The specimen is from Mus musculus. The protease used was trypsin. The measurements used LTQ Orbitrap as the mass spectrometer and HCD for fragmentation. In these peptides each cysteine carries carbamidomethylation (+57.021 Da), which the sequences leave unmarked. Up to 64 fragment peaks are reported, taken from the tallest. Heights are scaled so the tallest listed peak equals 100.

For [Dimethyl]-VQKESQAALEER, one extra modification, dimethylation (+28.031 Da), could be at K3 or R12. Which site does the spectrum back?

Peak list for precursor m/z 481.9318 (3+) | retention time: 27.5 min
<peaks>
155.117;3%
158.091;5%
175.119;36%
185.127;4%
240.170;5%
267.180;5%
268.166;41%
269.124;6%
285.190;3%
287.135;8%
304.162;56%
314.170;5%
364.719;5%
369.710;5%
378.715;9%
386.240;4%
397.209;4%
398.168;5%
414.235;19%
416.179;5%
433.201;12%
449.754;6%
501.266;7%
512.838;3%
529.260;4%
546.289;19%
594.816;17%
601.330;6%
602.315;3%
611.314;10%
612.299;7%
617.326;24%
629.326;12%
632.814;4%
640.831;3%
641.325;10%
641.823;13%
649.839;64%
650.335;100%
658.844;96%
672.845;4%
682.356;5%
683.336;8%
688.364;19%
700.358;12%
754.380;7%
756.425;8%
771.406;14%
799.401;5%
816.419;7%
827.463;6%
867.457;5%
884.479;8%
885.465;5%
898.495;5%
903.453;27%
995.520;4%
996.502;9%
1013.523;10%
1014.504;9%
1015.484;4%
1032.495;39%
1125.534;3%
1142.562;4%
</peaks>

Modified at K3: [Dimethyl]-VQK[Dimethyl]ESQAALEER. K3 accounts for y(1) at 175.119, y(2) at 304.162 and y(9) at 1032.495, which R12 cannot do.

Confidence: 90%
Peak annotations: 175.119 is y(1) | 304.162 is y(2) | 433.201 is y(3) | 546.289 is y(4) | 617.326 is y(5) | 688.364 is y(6) | 816.419 is y(7) | 903.453 is y(8) | 1032.495 is y(9) | 594.816 is y(10)++ | 658.844 is y(11)++ | 756.425 is b(6) | 378.715 is b(6)++ | 827.463 is b(7) | 414.235 is b(7)++ | 898.495 is b(8) | 449.754 is b(8)++ | 158.091 is y(1)-NH3 | 287.135 is y(2)-NH3 | 416.179 is y(3)-NH3 | 529.260 is y(4)-NH3 | 799.401 is y(7)-NH3 | 649.839 is y(11)-H2O++ | 650.335 is y(11)-NH3++ | 369.710 is b(6)-H2O++ | 185.127 is internal AL | 285.190 is internal QK[Dimethyl] | 314.170 is internal ALE | 501.266 is internal QK[Dimethyl]ES